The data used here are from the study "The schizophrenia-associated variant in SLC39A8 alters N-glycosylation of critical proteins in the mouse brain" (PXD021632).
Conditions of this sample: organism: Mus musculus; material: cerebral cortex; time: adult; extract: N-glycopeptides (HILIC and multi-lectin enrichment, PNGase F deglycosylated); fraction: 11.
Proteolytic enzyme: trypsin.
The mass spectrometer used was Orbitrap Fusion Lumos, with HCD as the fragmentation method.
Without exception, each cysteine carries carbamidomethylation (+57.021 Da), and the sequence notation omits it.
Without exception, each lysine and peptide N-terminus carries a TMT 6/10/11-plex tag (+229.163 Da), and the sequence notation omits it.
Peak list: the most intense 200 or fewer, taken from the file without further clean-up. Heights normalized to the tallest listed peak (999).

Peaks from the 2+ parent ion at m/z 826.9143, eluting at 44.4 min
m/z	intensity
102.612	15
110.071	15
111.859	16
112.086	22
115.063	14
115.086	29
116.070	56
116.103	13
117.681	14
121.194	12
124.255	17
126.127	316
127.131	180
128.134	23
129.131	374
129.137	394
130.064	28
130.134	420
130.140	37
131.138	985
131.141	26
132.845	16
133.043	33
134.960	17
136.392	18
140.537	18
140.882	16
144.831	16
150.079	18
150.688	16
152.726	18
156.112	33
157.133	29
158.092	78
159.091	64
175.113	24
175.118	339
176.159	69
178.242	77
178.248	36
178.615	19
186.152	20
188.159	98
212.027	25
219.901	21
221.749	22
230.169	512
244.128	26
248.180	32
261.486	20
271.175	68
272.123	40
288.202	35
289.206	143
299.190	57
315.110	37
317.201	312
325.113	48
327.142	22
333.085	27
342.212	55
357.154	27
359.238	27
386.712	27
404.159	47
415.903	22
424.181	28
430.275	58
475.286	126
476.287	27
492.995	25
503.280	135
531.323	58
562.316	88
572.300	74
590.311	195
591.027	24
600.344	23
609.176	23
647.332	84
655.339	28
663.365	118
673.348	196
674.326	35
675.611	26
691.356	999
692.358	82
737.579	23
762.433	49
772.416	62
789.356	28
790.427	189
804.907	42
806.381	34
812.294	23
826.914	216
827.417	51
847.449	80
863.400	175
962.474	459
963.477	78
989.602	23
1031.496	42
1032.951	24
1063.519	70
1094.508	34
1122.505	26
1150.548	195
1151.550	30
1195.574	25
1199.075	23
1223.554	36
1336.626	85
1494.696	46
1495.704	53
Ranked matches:
1) SWSTVGN[+0.9840]CTAALR, probability 99%
Modifications: deamidation on N7; Theoretical neutral mass: 1651.8191 Da; Mass error: -3.1 ppm; Matched intensity: 83%; Bond coverage: 12 of 12; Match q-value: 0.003; Neutral mass: 1651.814 Da; Order not shown by the fragments: none
Fragment annotation:
112.086	imm R-NH3
126.127	reporter ion
127.131	reporter ion
128.134	reporter ion
129.131	reporter ion
129.137	reporter ion
130.134	reporter ion
130.140	reporter ion
131.138	reporter ion
131.141	reporter ion
133.043	imm C(cam)
158.092	y1-NH3
159.091	imm W
175.118	y1
230.169	whole tag
244.128	TAA internal
271.175	y2-NH3
272.123	VGN[+0.9840] internal
288.202	y2
289.206	a1
317.201	b1
333.085	GN[+0.9840]C internal
342.212	y3-NH3
359.238	y3
404.159	CTAA internal
430.275	y4
475.286	a2
476.287	a2 13C
503.280	b2
531.323	y5
562.316	a3
572.300	b3-H2O
590.311	b3
663.365	a4
673.348	b4-H2O
674.326	y6-NH3
691.356	b4
692.358	b4 13C
762.433	a5
772.416	b5-H2O
789.356	y7-NH3
790.427	b5
806.381	y7
826.914	parent^2
827.417	parent^2 13C
847.449	b6
863.400	y8
962.474	b7
963.477	b7 13C
1063.519	y10
1094.508	a8
1122.505	b8
1150.548	y11
1151.550	y11 13C
1223.554	b9
1336.626	y12